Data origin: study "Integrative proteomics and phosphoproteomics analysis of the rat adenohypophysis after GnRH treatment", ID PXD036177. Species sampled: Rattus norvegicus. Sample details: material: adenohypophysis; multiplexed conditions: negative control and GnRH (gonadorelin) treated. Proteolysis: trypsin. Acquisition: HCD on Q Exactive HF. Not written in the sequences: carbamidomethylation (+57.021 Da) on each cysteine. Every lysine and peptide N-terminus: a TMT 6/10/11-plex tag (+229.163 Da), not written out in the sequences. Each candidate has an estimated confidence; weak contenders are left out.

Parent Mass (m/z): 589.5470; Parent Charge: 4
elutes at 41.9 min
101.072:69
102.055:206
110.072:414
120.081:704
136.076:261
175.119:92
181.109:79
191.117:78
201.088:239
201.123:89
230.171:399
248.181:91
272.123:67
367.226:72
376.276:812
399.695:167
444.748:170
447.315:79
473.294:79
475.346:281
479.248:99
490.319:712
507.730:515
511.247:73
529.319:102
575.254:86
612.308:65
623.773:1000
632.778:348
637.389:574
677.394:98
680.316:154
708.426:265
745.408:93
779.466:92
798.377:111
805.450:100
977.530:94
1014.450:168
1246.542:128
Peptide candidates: {"HMSEFM[Oxidation]QCNLDELVK": 0.50, "HM[Oxidation]SEFMQCNLDELVK": 0.40}
Matched peaks for the first candidate: immonium Q 101.072, immonium E 102.055, immonium H 110.072, immonium F 120.081, whole tag 230.171, b1 367.226, y1 376.276, y6++ 473.294, y2 475.346